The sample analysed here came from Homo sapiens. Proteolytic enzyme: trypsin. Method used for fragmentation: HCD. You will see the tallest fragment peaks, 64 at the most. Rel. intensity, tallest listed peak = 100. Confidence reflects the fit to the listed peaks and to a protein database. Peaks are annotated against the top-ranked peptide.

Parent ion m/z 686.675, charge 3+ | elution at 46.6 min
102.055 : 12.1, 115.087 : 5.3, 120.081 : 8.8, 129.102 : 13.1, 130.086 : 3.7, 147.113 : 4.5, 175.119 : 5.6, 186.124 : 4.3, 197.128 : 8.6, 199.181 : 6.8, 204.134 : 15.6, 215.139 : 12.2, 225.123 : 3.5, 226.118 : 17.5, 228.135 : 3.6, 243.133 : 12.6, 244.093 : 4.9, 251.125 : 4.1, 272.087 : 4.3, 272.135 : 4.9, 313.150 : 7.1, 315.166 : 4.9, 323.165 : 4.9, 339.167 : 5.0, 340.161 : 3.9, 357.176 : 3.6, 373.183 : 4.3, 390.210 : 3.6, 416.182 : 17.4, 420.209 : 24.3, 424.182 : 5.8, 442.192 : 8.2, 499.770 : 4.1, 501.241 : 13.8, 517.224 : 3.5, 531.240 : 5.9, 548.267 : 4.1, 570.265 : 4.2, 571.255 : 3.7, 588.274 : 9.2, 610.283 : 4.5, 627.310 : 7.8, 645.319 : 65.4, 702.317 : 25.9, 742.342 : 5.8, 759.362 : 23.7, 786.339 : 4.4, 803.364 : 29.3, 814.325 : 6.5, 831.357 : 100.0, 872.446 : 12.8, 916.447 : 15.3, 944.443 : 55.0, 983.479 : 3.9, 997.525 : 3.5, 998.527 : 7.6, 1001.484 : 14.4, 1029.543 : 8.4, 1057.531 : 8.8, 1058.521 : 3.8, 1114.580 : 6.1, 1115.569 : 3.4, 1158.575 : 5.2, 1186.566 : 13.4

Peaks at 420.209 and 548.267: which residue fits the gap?
Observed 128.058, residue mass 128.059, matched to glutamine (Q).

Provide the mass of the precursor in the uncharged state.
2057.003 Da, obtained as 3 × (m/z − 1.00728).

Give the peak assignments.
- 102.055: imm. E
- 129.102: y1-H2O
- 130.086: y1-NH3
- 147.113: y1
- 186.124: y2-H2O
- 204.134: y2
- 215.139: int(EL-CO)
- 225.123: int(EL-H2O)
- 226.118: int(PQ)
- 228.135: int(IN)
- 243.133: int(EL)
- 244.093: int(NE)
- 251.125: b4++
- 272.135: b2
- 313.150: int(PQS)
- 315.166: y3-H2O
- 323.165: y6++
- 339.167: int(NEL-H2O)
- 340.161: int(NPQ)
- 357.176: int(NEL)
- 373.183: b3
- 416.182: b7++
- 420.209: y4
- 442.192: int(PQSE)
- 501.241: b4
- 531.240: y5-NH3
- 548.267: y5
- 570.265: b5-H2O
- 588.274: b5
- 627.310: y6-H2O
- 645.319: y6
- 702.317: b6
- 742.342: y7-NH3
- 759.362: y7
- 803.364: a7
- 814.325: b7-NH3
- 831.357: b7
- 872.446: y8
- 916.447: a8
- 944.443: b8
- 983.479: y9-H2O
- 1001.484: y9
- 1057.531: b9
- 1114.580: y10
- 1158.575: a10
- 1186.566: b10

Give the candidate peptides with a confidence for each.
RDTQSNELIEINPQSEGK (confidence 99%)